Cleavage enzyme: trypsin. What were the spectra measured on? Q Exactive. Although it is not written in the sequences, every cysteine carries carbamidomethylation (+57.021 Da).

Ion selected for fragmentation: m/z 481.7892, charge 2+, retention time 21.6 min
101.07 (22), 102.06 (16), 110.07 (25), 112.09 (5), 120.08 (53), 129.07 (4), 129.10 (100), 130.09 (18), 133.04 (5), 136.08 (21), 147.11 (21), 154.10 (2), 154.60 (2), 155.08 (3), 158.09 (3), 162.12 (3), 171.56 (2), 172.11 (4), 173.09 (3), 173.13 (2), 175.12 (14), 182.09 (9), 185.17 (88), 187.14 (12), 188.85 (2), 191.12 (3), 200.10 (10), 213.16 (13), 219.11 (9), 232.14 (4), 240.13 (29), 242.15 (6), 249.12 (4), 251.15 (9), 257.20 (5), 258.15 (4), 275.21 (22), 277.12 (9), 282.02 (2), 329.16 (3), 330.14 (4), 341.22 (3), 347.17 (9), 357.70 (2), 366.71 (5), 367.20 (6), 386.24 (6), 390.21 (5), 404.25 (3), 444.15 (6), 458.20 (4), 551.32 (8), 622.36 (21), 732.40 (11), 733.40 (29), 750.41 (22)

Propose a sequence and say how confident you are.
  VIQAFEKK	0.99

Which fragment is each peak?
147.11 y1
275.21 y2
404.25 y3
551.32 y4
622.36 y5
750.41 y6
213.16 b2
341.22 b3
129.10 y1-H2O
130.09 y1-NH3
257.20 y2-H2O
386.24 y3-H2O
732.40 y6-H2O
366.71 y6-H2O²⁺
367.20 y6-NH3²⁺
185.17 a2
172.11 int(QA-CO)
191.12 int(AF-CO)
200.10 int(QA)
219.11 int(AF)
240.13 int(EK-H2O)
242.15 int(IQ)
249.12 int(FE-CO)
258.15 int(EK)
277.12 int(FE)
347.17 int(QAF)
101.07 imm Q
102.06 imm E
120.08 imm F